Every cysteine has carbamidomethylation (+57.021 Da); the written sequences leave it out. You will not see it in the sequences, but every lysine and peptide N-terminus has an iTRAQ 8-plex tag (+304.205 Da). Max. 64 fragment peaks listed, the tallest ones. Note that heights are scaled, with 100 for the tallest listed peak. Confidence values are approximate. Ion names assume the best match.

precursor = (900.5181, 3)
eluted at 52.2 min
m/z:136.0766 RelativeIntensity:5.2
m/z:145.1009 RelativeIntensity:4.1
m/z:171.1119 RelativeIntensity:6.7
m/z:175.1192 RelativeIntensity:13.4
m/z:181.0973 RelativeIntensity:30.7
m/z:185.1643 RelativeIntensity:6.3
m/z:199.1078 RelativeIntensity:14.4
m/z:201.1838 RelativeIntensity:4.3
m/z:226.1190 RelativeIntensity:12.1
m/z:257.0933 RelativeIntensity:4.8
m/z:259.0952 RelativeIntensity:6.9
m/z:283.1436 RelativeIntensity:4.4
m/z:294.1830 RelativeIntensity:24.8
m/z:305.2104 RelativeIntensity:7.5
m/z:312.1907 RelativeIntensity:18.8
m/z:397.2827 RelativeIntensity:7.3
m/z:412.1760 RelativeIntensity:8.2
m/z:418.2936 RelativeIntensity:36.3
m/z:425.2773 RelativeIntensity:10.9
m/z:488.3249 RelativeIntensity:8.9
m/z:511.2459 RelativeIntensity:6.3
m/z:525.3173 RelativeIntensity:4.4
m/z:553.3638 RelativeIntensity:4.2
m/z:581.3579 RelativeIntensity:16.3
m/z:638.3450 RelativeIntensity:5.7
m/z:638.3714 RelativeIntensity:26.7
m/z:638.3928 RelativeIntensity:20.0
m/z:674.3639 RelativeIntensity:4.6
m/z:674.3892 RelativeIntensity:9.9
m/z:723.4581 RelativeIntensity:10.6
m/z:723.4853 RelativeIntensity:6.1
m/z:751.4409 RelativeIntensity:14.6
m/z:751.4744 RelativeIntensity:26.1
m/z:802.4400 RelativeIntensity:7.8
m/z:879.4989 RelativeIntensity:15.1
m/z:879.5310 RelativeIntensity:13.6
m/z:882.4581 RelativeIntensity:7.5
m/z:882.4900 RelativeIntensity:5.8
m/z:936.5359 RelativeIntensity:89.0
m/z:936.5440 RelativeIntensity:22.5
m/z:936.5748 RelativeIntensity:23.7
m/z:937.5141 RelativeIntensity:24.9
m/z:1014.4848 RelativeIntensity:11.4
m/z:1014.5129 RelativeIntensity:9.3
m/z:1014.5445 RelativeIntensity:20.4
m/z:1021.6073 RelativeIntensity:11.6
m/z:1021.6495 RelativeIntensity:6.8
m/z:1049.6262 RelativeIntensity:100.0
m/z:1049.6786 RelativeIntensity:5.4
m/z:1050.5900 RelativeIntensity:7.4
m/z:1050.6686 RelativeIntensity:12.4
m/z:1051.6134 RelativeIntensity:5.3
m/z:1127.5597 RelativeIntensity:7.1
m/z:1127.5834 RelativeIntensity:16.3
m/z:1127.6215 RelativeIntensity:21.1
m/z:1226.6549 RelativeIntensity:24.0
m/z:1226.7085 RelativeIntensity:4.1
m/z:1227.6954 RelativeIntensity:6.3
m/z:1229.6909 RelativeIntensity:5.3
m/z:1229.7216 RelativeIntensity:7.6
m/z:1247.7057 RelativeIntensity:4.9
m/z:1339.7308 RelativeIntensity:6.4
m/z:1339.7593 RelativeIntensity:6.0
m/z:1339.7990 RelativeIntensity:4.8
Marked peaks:
ion	m/z
y1 +R	175.1192
y4 +VIT	488.3249
y6 +GE	674.3892
y7 +Q	802.4400
y9 +DP	1014.5129
y10 +L	1127.6215
y11 +V	1226.6549
y12 +I	1339.7593
b1 +L	418.2936
b2 +Y	581.3579
b3 +G	638.3714
b4 +I	751.4744
b5 +Q	879.5310
b6 +G	936.5440
b7 +I	1049.6262
b9 +PT	1247.7057
y8-NH3	882.4581
y20-NH3++	1051.6134
b9-H2O	1229.7216
a2	553.3638
internal GI	171.1119
internal PT-H2O	181.0973
internal PT	199.1078
internal PQ	226.1190
internal IPT-H2O	294.1830
internal IPT	312.1907
internal IPTL	425.2773
immonium Y	136.0766
tag ion	305.2104
Candidate sequences:
  LYGIQGIPTLIVLDPQGEVITR (prob. 0.99)
Modifications: only the fixed ones
Theoretical neutral mass: 2698.5576 Da
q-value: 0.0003
Precursor neutral mass: 2698.532 Da

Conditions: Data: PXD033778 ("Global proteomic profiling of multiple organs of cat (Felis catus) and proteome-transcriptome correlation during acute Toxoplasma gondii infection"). Taxonomy: Felis catus. The proteins underwent trypsin digestion. Analysis was carried out on TripleTOF 5600.